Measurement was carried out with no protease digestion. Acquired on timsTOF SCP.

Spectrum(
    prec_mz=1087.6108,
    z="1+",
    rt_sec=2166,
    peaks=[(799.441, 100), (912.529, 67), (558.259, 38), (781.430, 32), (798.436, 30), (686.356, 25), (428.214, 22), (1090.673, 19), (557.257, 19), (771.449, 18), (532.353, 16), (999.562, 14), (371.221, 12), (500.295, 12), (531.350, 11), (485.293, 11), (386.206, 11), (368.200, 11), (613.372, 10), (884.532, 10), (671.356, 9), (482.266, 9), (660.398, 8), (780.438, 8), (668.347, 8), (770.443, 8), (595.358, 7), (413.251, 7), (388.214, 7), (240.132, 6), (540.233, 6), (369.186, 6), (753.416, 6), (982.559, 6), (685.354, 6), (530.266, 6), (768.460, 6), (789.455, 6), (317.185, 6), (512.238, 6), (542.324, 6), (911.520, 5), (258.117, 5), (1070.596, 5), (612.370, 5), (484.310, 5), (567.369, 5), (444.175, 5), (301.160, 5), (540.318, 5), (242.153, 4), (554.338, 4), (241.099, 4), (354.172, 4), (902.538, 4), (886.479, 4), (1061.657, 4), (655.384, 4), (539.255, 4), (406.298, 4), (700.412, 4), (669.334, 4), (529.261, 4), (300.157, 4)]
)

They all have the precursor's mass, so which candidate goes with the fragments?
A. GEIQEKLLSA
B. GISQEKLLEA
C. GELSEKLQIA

Option A: GEIQEKLLSA. Totals of matched b and y ions: 8 for A, 1 for B and 1 for C.

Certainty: 99%
Peak identities: 531.350 is y5; 660.398 is y6; 300.157 is b3; 428.214 is b4; 557.257 is b5; 685.354 is b6; 798.436 is b7; 911.520 is b8; 770.443 is y7-H2O; 540.233 is b5-NH3; 529.261 is a5; 386.206 is internal QEK; 484.310 is internal EKLL